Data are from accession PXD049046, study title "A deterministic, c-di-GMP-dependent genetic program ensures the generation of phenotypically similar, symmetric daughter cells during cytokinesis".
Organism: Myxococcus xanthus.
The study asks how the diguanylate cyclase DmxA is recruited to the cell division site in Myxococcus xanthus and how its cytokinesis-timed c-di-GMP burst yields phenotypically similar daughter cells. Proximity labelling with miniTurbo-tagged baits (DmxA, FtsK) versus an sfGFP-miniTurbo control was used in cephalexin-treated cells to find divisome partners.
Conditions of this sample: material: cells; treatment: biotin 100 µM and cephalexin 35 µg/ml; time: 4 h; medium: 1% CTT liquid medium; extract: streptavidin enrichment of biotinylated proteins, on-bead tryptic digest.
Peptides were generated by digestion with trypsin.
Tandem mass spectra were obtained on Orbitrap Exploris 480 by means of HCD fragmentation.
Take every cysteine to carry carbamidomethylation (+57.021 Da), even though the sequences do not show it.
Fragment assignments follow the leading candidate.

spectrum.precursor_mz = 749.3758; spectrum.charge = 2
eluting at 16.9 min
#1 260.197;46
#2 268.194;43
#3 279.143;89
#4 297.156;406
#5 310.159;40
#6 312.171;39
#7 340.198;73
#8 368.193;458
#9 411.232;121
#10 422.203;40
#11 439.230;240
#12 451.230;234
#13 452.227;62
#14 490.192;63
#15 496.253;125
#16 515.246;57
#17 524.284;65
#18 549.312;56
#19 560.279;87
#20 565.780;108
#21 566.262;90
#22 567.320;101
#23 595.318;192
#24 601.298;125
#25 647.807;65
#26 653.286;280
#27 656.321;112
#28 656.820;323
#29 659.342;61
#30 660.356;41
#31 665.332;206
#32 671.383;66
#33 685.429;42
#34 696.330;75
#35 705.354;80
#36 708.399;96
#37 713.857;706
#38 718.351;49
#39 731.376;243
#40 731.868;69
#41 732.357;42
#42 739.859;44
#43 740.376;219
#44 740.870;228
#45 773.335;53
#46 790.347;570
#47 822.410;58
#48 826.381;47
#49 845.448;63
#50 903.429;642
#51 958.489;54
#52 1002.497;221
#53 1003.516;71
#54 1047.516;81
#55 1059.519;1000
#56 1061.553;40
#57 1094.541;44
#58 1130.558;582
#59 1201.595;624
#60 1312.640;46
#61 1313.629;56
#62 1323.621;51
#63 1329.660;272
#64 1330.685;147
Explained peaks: 451.230 y3, 566.262 y4, 653.286 y5, 790.347 y6, 903.429 y7, 452.227 y7^2, 1002.497 y8, 1059.519 y9, 1130.558 y10, 565.780 y10^2, 1201.595 y11, 601.298 y11^2, 1329.660 y12, 665.332 y12^2, 713.857 y13^2, 297.156 b3, 368.193 b4, 439.230 b5, 496.253 b6, 595.318 b7, 708.399 b8, 845.448 b9, 1047.516 b11, 1323.621 b13, 1312.640 y12-NH3, 656.321 y12-H2O^2, 656.820 y12-NH3^2, 705.354 y13-NH3^2, 279.143 b3-H2O, 422.203 b5-NH3, 340.198 a4, 411.232 a5, 567.320 a7, 740.376 prec-H2O^2, 740.870 prec-NH3^2, 524.284 internal-PQAAGV
Best match: APQAAGVIHSDFER, 0.99
Modified residues: none | Formula: C65H100N20O21 | Share of listed intensity explained: 83% | Bonds covered: 12 of 13 | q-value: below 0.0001 | Source protein: Ribosome-binding ATPase YchF (ychF, A0A7Y4IQV7)